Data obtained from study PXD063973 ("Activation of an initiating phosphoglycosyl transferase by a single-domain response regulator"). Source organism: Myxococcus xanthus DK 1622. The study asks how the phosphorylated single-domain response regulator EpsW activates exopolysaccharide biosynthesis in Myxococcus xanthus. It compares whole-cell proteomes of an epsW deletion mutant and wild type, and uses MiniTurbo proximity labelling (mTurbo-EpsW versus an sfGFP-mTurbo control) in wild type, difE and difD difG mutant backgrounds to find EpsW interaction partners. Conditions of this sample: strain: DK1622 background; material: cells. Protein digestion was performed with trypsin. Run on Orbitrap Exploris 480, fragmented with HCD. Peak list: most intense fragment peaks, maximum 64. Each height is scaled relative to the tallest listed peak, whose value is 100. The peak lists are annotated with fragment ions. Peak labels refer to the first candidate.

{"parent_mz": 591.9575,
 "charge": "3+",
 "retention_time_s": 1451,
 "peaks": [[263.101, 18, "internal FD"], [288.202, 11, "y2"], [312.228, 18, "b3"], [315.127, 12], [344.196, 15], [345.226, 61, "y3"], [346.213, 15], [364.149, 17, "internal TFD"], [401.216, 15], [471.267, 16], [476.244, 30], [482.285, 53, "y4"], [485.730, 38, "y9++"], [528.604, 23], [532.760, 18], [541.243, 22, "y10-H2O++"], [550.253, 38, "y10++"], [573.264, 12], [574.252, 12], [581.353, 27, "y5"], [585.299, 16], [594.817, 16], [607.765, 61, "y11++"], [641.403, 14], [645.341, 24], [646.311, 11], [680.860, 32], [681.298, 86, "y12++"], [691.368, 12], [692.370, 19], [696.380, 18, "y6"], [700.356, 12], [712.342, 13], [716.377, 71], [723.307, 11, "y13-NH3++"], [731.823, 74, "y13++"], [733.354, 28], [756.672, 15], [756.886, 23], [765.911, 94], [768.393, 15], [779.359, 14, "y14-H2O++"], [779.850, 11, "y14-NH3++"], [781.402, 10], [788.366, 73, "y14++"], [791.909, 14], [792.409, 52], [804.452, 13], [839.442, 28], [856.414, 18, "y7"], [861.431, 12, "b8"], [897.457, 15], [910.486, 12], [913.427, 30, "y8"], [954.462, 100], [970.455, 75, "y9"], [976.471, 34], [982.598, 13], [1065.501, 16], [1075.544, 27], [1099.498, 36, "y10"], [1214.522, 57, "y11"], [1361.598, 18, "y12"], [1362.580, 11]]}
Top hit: VVLTFDEGGC(+57.02)DVHGLR
Probability: 99%
Lower-ranked matches: none in contention
Molecular formula: C76H120N22O25S
Calculated monoisotopic mass: 1772.8516 Da
Explained intensity: 49%
Cleavages seen: 13 of 15
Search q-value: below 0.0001
Organism: Myxococcus xanthus
Measured neutral mass: 1772.851 Da
Order not fixed by the main ion series: L15-R16